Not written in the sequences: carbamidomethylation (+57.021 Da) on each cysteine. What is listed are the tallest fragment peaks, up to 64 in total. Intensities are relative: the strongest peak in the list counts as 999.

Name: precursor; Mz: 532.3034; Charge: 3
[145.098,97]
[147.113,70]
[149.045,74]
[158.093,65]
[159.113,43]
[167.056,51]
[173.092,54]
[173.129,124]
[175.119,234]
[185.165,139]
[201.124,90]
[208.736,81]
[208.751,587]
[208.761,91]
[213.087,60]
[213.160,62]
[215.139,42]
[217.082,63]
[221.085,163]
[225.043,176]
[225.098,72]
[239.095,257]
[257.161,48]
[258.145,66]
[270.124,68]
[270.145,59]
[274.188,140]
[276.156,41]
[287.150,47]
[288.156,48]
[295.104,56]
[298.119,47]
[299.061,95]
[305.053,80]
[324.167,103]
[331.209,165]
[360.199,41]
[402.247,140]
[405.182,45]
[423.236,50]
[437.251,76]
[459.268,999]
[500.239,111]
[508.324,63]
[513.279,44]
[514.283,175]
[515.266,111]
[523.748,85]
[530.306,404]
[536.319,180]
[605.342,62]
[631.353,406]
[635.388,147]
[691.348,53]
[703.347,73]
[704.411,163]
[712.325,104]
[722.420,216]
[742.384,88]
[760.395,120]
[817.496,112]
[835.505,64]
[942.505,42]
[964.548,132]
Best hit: LVSHVVSLETAGAGVR, probability 0.99
Theoretical neutral mass: 1593.8839 Da; Error: +2.8 ppm; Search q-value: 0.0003; Protein match: A disintegrin and metalloproteinase with thrombospondin motifs 2 (Adamts2, Q8C9W3); Measured neutral mass: 1593.888 Da
Peak labels: 145.098 is int(TA-CO); 158.093 is y1-NH3; 173.092 is int(TA); 173.129 is int(SL-CO); 175.119 is y1; 185.165 is a2; 201.124 is int(SL); 213.160 is b2; 225.098 is int(SH); 257.161 is y2-NH3; 274.188 is y2; 324.167 is int(VSH); 331.209 is y3; 402.247 is y4; 423.236 is int(VSHV); 437.251 is b4; 459.268 is y5; 508.324 is a5; 513.279 is y6-NH3; 530.306 is y6; 536.319 is b5; 631.353 is y7; 635.388 is b6; 704.411 is b7-H2O; 722.420 is b7; 742.384 is y8-H2O; 760.395 is y8; 817.496 is b8-H2O; 835.505 is b8; 942.505 is y10-H2O; 964.548 is b9

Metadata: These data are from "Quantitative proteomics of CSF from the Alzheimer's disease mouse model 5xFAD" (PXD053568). The material is from Mus musculus. Cleaved with trypsin. The mass spectrometer used was Q Exactive HF, with HCD as the fragmentation method.